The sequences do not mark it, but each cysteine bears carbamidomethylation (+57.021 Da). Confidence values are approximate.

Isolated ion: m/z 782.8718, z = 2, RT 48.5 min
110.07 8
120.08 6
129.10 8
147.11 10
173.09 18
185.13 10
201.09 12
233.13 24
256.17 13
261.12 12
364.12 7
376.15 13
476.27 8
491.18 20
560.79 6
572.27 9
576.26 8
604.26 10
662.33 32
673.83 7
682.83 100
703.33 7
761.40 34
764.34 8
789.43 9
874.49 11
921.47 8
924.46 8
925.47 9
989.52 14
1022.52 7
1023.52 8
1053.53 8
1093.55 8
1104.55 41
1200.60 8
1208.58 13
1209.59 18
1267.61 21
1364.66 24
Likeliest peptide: AEPYDDIVGETVEK
ID confidence: 0.99
Other candidates: nothing close
Backbone bonds with an ion: 9 of 13 | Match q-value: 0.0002 | Residues whose order the peaks leave open: A1-E2, G9-E10, T11-E13
Assigned peaks:
- y1-H2O, 129.10
- y1, 147.11
- a2, 173.09
- b2, 201.09
- int. PY-CO, 233.13
- int. PY, 261.12
- int. PYD, 376.15
- y4, 476.27
- int. PYDD, 491.18
- int. PYDDI, 604.26
- y6, 662.33
- y12-H2O(2+), 673.83
- y12(2+), 682.83
- int. PYDDIV, 703.33
- y7, 761.40
- y8, 874.49
- y9, 989.52
- y10, 1104.55
- y11, 1267.61
- y12, 1364.66

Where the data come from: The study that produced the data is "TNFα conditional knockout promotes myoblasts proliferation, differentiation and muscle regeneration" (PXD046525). Organism: Mus musculus. Sample conditions: material: primary myoblasts; genotype: floxed control (Tnf flox); time: 2 days differentiation; extract: cytoplasmic protein fraction. Enzymatic digestion was performed using trypsin. Mass spectrometer Orbitrap Exploris 480, fragmentation HCD.